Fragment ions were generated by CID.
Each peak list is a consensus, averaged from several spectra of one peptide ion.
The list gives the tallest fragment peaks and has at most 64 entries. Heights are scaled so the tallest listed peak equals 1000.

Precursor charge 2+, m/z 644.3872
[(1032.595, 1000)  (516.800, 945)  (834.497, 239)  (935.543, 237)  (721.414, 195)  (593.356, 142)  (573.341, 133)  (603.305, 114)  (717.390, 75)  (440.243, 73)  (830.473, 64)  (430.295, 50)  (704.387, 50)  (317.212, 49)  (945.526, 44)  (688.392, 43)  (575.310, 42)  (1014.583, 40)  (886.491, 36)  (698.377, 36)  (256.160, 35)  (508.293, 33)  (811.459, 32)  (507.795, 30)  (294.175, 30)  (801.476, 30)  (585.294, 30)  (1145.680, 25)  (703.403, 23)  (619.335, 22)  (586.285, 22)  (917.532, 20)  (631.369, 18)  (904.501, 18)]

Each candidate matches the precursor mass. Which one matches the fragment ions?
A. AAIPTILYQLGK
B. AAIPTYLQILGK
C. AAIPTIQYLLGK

Option C.

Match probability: 99%
Interpreted peaks:
mz,ion
1032.595,y9
516.800,y9²⁺
834.497,y7
935.543,y8
721.414,y6
593.356,y5
573.341,y10²⁺
603.305,int(PTIQY)
440.243,int(PTIQ)
430.295,y4
704.387,y6-NH3
317.212,y3
1014.583,y9-H2O
256.160,b3
508.293,y9-NH3²⁺
507.795,y9-H2O²⁺
1145.680,y10
917.532,y8-H2O